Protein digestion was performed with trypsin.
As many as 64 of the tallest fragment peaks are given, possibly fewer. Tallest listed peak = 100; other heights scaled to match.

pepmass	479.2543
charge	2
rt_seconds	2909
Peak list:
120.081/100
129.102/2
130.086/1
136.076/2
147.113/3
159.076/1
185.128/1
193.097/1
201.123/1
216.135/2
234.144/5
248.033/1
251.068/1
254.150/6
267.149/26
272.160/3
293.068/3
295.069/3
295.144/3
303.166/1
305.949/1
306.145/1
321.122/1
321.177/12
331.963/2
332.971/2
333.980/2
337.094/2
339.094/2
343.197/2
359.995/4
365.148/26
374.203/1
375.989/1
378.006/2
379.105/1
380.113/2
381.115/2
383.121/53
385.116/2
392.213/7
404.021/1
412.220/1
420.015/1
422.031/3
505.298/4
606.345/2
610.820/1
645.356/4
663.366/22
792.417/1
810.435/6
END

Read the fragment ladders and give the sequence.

For precursor m/z 479.2543 and charge 2+: neutral mass 956.494 Da.

y series read C-terminus first; origin at water plus a proton (19.018):
y1 147.113: +128.095 = K
y2 234.144: +87.031 = S
y3 321.177: +87.033 = S
y4 392.213: +71.036 = A
y5 505.298: +113.085 = L/I
y6 606.345: +101.047 = T
y7 663.366: +57.021 = G
y8 810.435: +147.069 = F
Gap from the last y ion to MH+: 147.07 = F

FFGTLASSK, calculated mass 956.497 Da, is the peptide that was matched. Note that the steps do not separate L from I.

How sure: 0.99
Annotated peaks: [(120.081, "imm. F"), (129.102, "y1-H2O+"), (130.086, "y1-NH3+"), (147.113, "y1+"), (159.076, "internal GT"), (185.128, "internal LA"), (216.135, "y2-H2O+"), (234.144, "y2+"), (254.150, "internal GTL-H2O"), (267.149, "a2+"), (272.160, "internal GTL"), (295.144, "b2+"), (303.166, "y3-H2O+"), (306.145, "internal FGT"), (321.177, "y3+"), (343.197, "internal GTLA"), (374.203, "y4-H2O+"), (392.213, "y4+"), (505.298, "y5+"), (606.345, "y6+"), (645.356, "y7-H2O+"), (663.366, "y7+"), (792.417, "y8-H2O+"), (810.435, "y8+")]